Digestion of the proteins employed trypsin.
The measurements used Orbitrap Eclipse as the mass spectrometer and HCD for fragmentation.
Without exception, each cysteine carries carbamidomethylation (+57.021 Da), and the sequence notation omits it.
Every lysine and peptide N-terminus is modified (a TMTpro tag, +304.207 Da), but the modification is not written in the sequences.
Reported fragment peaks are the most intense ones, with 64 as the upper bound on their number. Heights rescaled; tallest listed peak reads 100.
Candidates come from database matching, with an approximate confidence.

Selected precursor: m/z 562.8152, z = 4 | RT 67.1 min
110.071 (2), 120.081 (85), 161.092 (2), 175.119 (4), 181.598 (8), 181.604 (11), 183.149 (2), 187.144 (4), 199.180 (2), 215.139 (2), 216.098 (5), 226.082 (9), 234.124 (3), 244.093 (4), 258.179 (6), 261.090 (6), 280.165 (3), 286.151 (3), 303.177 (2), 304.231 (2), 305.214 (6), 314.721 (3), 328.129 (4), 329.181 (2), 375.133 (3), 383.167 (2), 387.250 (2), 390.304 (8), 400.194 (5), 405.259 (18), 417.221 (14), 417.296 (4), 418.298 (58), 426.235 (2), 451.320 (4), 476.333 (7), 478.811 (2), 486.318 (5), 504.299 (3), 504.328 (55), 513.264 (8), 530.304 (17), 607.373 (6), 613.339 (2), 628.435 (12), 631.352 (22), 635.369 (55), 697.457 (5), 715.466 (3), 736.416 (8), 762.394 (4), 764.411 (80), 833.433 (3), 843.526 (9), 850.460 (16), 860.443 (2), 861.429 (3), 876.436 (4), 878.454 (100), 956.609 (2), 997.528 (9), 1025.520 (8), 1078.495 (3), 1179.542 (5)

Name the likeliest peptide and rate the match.
IPLSQLLTSDNMTINQR
Est. probability: 99%

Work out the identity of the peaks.
b1+ 418.298
y5+ 631.352
y4+ 530.304
y3+ 417.221
b3+ 628.435
b5+ 843.526
a1+ 390.304
intact tag 305.214
y10+ 1179.542
b4-H2O+ 697.457
y3-NH3+ 400.194
y6+ 762.394
y7+ 876.436
y1+ 175.119
y9+ 1078.495
y2-NH3+ 286.151
b4+ 715.466
y5-H2O+ 613.339
y2+ 303.177
int. LSQ 329.181
int. PLSQ 426.235
b6+ 956.609

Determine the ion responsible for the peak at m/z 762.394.
m/z 762.394 is due to y6+, that is, the last 6 residues (MTINQR), charge 1+.

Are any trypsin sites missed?
The peptide contains none.

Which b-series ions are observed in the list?
b1, b3, b4, b5 and b6.